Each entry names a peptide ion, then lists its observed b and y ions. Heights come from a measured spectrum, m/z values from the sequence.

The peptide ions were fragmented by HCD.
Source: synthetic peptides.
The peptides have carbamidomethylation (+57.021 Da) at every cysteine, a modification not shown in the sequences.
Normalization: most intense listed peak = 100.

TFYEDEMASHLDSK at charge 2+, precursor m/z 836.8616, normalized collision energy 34
147.113 [24] <y1>
234.145 [53] <y2>
249.123 [100] <b2>
349.172 [22] <y3>
412.187 [14] <b3>
462.256 [28] <y4>
599.315 [32] <y5>
631.272 [4] <y11++>
656.256 [5] <b5>
686.347 [49] <y6>
712.804 [10] <y12++>
757.384 [40] <y7>
785.299 [5] <b6>
888.424 [35] <y8>
1017.467 [25] <y9>
1132.494 [55] <y10>
1261.536 [34] <y11>
1424.600 [39] <y12>

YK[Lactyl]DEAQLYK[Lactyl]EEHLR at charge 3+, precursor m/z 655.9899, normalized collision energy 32
175.119 [82] <y1>
213.135 [10] <y3++>
288.203 [30] <y2>
340.150 [12] <b5++>
342.177 [7] <y5++>
364.187 [35] <b2>
404.180 [9] <b6++>
425.262 [29] <y3>
442.235 [22] <y6++>
479.214 [9] <b3>
523.767 [20] <y7++>
554.305 [39] <y4>
580.309 [15] <y8++>
608.256 [10] <b4>
644.338 [17] <y9++>
679.293 [13] <b5>
679.857 [5] <y10++>
683.347 [63] <y5>
744.378 [24] <y11++>
801.892 [39] <y12++>
807.352 [22] <b6>
883.463 [82] <y6>
896.425 [9] <b13++>
901.950 [16] <y13++>
920.436 [9] <b7>
1046.526 [100] <y7>
1159.611 [43] <y8>
1287.669 [1] <y9>
1358.706 [5] <y10>
1602.776 [2] <y12>

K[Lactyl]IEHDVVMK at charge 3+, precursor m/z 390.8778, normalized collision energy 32
147.113 [100] <y1>
238.649 [1] <y4++>
278.153 [46] <y2>
290.658 [38] <b4++>
296.162 [3] <y5++>
314.207 [29] <b2>
348.172 [57] <b5++>
364.692 [44] <y6++>
377.222 [38] <y3>
397.706 [27] <b6++>
429.213 [34] <y7++>
443.250 [17] <b3>
476.290 [14] <y4>
485.755 [50] <y8++>
591.317 [24] <y5>
695.336 [20] <b5>
728.376 [10] <y6>
794.404 [23] <b6>
857.419 [4] <y7>
893.473 [15] <b7>
970.503 [1] <y8>

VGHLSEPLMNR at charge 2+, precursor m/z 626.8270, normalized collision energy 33
175.119 [33] <y1>
294.156 [52] <b3>
407.240 [10] <b4>
494.272 [3] <b5>
548.782 [24] <y9++>
577.293 [9] <y10++>
623.315 [4] <b6>
630.339 [45] <y5>
759.382 [15] <y6>
846.414 [100] <y7>
959.498 [55] <y8>

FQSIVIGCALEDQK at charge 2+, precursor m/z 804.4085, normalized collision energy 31
147.113 [11] <y1>
275.171 [32] <y2>
276.134 [100] <b2>
363.166 [26] <b3>
390.198 [12] <y3>
432.200 [6] <y7++>
476.250 [10] <b4>
519.241 [25] <y4>
566.787 [7] <y10++>
575.319 [28] <b5>
632.325 [15] <y5>
703.362 [8] <y6>
863.393 [4] <y7>
920.414 [68] <y8>
1033.498 [76] <y9>
1089.576 [2] <b10>
1132.567 [74] <y10>
1245.651 [9] <y11>
1332.683 [29] <y12>

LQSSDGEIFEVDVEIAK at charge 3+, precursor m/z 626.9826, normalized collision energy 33
147.113 [100] <y1>
218.150 [53] <y2>
242.150 [73] <b2>
329.182 [46] <b3>
331.234 [30] <y3>
460.277 [36] <y4>
559.345 [27] <y5>
674.372 [50] <y6>
773.440 [95] <y7>
830.389 [49] <b8>
902.483 [50] <y8>

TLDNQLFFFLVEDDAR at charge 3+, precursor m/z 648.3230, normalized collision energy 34
175.119 [39] <y1>
215.139 [17] <b2>
246.156 [94] <y2>
361.183 [20] <y3>
476.210 [26] <y4>
605.253 [95] <y5>
685.352 [13] <b6>
704.321 [100] <y6>
817.405 [49] <y7>
832.420 [12] <b7>
964.473 [24] <y8>
979.488 [14] <b8>

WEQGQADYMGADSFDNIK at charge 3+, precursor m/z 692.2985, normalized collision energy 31
147.113 [70] <y1>
260.197 [21] <y2>
316.129 [24] <b2>
362.187 [3] <y6++>
374.240 [37] <y3>
444.188 [34] <b3>
455.219 [1] <y8++>
489.267 [41] <y4>
501.209 [18] <b4>
629.268 [29] <b5>
636.335 [33] <y5>
700.305 [8] <b6>
723.367 [59] <y6>
815.332 [58] <b7>
838.394 [55] <y7>
909.431 [31] <y8>
966.453 [100] <y9>
978.395 [24] <b8>
1097.493 [19] <y10>

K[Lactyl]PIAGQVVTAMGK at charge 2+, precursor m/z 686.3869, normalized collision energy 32
147.113 [36] <y1>
204.134 [62] <y2>
298.176 [50] <b2>
335.175 [32] <y3>
383.727 [3] <b7++>
406.212 [31] <y4>
411.260 [96] <b3>
433.261 [3] <b8++>
445.742 [1] <y9++>
482.297 [35] <b4>
483.785 [5] <b9++>
507.260 [39] <y5>
519.303 [1] <b10++>
586.329 [54] <y12++>
606.328 [18] <y6>
613.334 [5] <b12++>
667.377 [13] <b6>
705.396 [13] <y7>
766.446 [19] <b7>
833.455 [7] <y8>
865.514 [6] <b8>
890.476 [73] <y9>
961.514 [100] <y10>
966.562 [3] <b9>
1037.599 [4] <b10>
1074.598 [41] <y11>
1168.639 [3] <b11>
1171.650 [45] <y12>

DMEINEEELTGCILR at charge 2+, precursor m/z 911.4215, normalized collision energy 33
175.119 [35] <y1>
247.075 [83] <b2>
288.203 [13] <y2>
376.117 [77] <b3>
401.287 [8] <y3>
489.201 [6] <b4>
561.318 [12] <y4>
603.244 [2] <b5>
618.339 [47] <y5>
719.387 [55] <y6>
732.287 [5] <b6>
832.471 [47] <y7>
961.514 [51] <y8>
1090.556 [70] <y9>
1219.599 [46] <y10>
1333.642 [100] <y11>
1446.726 [27] <y12>
1575.768 [5] <y13>